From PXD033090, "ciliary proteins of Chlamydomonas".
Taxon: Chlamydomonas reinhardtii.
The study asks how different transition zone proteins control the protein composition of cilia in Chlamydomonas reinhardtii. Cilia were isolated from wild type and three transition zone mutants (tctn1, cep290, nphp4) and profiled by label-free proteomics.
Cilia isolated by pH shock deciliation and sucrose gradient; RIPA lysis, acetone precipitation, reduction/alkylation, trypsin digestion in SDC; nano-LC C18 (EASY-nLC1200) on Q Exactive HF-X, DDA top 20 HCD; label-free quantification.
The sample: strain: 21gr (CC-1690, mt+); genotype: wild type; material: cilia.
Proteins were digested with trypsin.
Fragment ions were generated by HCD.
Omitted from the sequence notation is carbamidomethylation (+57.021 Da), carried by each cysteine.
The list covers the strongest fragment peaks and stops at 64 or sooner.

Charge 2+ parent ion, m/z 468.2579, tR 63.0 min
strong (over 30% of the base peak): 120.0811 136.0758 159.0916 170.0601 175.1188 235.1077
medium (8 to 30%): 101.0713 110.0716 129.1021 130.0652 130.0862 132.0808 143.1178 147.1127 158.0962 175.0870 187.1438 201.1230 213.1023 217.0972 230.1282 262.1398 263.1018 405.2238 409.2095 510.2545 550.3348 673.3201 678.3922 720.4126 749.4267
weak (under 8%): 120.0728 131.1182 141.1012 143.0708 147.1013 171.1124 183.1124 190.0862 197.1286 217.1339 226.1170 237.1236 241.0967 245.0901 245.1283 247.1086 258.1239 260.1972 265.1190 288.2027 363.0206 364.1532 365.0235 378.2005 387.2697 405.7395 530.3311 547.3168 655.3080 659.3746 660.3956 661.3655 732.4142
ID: WAQYVLR
Posterior probability: 99%
Modifications: none | Chemical formula: C45H66N12O10 | Calculated mass: 934.5025 Da | Precursor mass error: -1.3 ppm | Bonds covered: 6 of 6 | Protein: Uncharacterized protein (CHLRE_17g702250v5, A0A2K3CP03) | Location: 1128-1134 | Taxon: Chlamydomonas reinhardtii | Measured neutral mass: 934.501 Da
Assigned peaks: 101.0713 [imm. Q], 136.0758 [imm. Y], 159.0916 [imm. W], 175.1188 [y1], 230.1282 [a2], 258.1239 [b2], 288.2027 [y2], 387.2697 [y3], 550.3348 [y4], 661.3655 [y5-NH3], 678.3922 [y5], 749.4267 [y6]